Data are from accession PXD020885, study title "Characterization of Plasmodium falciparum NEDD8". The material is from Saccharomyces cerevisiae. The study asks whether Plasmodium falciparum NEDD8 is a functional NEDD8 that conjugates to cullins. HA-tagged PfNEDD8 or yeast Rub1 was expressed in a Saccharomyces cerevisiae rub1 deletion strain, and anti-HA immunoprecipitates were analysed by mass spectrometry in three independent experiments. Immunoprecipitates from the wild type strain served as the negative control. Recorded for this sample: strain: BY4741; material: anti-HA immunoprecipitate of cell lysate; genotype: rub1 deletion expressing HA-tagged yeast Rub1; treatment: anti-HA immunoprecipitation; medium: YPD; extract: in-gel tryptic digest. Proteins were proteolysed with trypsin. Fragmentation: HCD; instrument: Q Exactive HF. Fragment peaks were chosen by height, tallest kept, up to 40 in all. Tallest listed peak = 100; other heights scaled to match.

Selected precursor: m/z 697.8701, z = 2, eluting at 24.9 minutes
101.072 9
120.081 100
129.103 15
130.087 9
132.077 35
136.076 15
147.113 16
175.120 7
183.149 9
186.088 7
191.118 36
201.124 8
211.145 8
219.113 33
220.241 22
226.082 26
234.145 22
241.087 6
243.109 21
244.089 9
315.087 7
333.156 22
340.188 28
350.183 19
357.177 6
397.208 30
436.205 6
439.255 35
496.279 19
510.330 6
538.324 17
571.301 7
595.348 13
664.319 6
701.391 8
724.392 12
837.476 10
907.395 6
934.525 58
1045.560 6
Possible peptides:
1. FANQPLEVVYSK (prob. 99%)
Precursor mass error: +1.1 ppm | Cleavages seen: 10 of 11 | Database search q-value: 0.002 | Species: Saccharomyces cerevisiae | Observed mass: 1393.726 Da | Termini: one end was not made by the enzyme
Identified fragments: 147.113 -> y1, 234.145 -> y2, 397.208 -> y3, 496.279 -> y4, 595.348 -> y5, 724.392 -> y6, 837.476 -> y7, 934.525 -> y8, 219.113 -> b2, 333.156 -> b3, 129.103 -> y1-H2O, 130.087 -> y1-NH3, 1045.560 -> y9-NH3, 191.118 -> a2, 183.149 -> internal-PL-CO, 186.088 -> internal-AN, 211.145 -> internal-PL, 243.109 -> internal-NQ, 340.188 -> internal-PLE, 439.255 -> internal-PLEV, 538.324 -> internal-PLEVV, 701.391 -> internal-PLEVVY, 101.072 -> imm(Q), 120.081 -> imm(F), 136.076 -> imm(Y)